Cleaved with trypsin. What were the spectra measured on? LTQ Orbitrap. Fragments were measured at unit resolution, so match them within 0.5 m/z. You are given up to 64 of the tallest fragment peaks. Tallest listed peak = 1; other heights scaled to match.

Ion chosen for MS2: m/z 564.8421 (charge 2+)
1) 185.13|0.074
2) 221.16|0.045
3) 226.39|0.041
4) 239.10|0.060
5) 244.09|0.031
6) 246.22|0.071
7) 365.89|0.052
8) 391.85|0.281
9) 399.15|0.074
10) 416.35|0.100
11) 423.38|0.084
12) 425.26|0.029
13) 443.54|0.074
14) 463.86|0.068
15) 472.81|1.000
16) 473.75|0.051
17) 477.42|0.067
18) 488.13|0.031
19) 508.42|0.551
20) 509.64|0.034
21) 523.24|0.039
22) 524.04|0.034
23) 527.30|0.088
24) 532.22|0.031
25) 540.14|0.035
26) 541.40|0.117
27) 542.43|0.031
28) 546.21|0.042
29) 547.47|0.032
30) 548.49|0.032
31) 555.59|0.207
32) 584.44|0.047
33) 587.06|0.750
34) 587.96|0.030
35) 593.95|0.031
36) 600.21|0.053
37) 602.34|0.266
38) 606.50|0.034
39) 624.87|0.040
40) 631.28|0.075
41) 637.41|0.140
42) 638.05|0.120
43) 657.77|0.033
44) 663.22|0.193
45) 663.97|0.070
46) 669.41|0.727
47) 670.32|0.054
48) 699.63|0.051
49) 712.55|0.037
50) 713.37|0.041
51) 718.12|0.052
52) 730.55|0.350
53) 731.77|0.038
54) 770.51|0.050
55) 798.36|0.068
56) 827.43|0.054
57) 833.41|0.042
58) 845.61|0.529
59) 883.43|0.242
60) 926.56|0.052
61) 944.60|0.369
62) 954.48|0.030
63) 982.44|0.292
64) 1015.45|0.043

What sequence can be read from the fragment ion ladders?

The neutral mass calculated from the precursor m/z 564.8421 and charge 2+ is 1127.670 Da.

y ions, from the C-terminus, starting at water plus a proton (19.018):
y2 246.22: +227.20 = a gap that fits A + R, or K/Q + V, or L/I + N (order open)
y4 416.35: +170.13 = a gap that fits A + V, or G + L/I (order open)
y5 602.34: +185.99 = W
y6 730.55: +128.21 = K/Q
y7 845.61: +115.06 = D
y8 944.60: +98.99 = V
y9 1015.45: +70.85 = A
From the final y ion to the full peptide (MH+): 113.23 = L/I

b ions read from the N-terminal end; the starting point is a proton (1.007):
b2 185.13: +184.12 = a gap that fits A + L/I, or P + S (order open)
b ion 527.30: +342.17 = a gap that fits R + W (order open)
b ion 770.51: +243.21 = a gap that fits D + K/Q, or E + N, or G + W, or R + S (order open)
b ion 883.43: +112.92 = L/I
b ion 982.44: +99.01 = V
From the last b ion to the whole peptide (MH+ - H2O): 128.23 = K/Q

Across the two ladders, b 770.51 to the complement of y 416.35: 57.18 = G

We match the spectrum to LAVDKWGIVK, calculated mass 1127.670 Da. These steps cannot tell L from I or K from Q.

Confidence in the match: 99%
Assignments:
ion	m/z
b_2	185.13
y_2	246.22
y_4	416.35
y_7^2+	423.38
y_8^2+	472.81
y_9^2+	508.42
b_5	527.30
precursor-H2O^2+	555.59
y_5	602.34
y_6	730.55
b_7	770.51
y_7-H2O	827.43
y_7	845.61
b_8	883.43
y_8-H2O	926.56
y_8	944.60
b_9	982.44
y_9	1015.45